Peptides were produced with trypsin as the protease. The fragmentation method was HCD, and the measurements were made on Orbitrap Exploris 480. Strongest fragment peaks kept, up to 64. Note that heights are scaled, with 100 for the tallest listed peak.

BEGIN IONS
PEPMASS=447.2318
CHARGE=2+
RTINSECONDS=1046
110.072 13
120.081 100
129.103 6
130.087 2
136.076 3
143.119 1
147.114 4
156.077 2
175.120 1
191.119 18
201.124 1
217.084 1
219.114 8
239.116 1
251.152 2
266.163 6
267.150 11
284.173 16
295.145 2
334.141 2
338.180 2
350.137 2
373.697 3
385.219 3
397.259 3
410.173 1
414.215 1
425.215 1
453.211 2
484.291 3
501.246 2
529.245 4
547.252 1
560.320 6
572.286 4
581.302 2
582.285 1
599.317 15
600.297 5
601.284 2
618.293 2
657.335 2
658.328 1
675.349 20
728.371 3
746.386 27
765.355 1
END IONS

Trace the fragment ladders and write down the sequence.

Precursor record: m/z 447.2318 | charge 2+ | neutral mass 892.449 Da.

In the y series, reading runs from the C-terminus and begins at water plus a proton (19.018):
y1 147.114: +128.096 = K
y2 284.173: +137.059 = H
y3 397.259: +113.086 = L/I
y4 560.320: +163.061 = Y
y5 675.349: +115.029 = D
y6 746.386: +71.037 = A
From: last y ion; to: whole peptide (MH+); difference: 147.07 = F

b ladder, starting at 1.007 for a proton, read from the N-terminus:
b2 219.114: +218.107 = possibly A + F (order not shown)
b3 334.141: +115.027 = D

The peptide matched here is FADYLHK; its mass is calculated as 892.444 Da. Note that the steps do not separate L from I.

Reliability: very high, 99%
Annotated peaks: 110.072 immonium H, 120.081 immonium F, 129.103 y(1)-H2O+, 130.087 y(1)-NH3+, 136.076 immonium Y, 147.114 y(1)+, 191.119 a(2)+, 219.114 b(2)+, 251.152 int LH, 266.163 y(2)-H2O+, 267.150 y(2)-NH3+, 284.173 y(2)+, 334.141 b(3)+, 338.180 y(5)++, 350.137 int ADY, 373.697 y(6)++, 397.259 y(3)+, 414.215 int YLH, 529.245 int DYLH, 560.320 y(4)+, 657.335 y(5)-H2O+, 658.328 y(5)-NH3+, 675.349 y(5)+, 728.371 y(6)-H2O+, 746.386 y(6)+